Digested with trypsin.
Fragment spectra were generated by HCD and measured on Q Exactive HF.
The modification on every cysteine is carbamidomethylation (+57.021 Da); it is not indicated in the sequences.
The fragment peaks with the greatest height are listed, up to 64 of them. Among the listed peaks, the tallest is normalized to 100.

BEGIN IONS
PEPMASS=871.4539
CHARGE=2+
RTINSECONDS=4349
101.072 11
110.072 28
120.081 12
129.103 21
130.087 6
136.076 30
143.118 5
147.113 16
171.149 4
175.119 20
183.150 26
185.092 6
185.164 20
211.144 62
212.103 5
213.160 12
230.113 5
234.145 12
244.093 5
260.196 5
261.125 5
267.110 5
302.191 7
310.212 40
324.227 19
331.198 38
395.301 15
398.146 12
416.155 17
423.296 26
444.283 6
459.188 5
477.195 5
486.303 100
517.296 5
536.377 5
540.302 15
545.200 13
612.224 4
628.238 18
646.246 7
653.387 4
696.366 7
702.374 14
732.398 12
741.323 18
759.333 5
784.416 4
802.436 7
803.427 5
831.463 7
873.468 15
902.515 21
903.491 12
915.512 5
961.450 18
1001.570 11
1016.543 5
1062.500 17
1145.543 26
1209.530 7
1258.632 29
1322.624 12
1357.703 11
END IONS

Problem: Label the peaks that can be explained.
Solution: {"147.113": "y1", "234.145": "y2", "331.198": "y3", "444.283": "y4", "416.155": "b3", "545.200": "b4", "646.246": "b5", "759.333": "b6", "129.103": "y1-H2O", "130.087": "y1-NH3", "398.146": "b3-H2O", "628.238": "b5-H2O", "741.323": "b6-H2O", "540.302": "internal PTVLE", "653.387": "internal PTVLEI", "110.072": "imm. H", "136.076": "imm. Y"}

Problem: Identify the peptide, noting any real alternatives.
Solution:
1. DYHETIPTVLEIPSK [0.99]

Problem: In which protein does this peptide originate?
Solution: V-type proton ATPase subunit F (PHATRDRAFT_31133, B7GDY0), residues 78 to 92.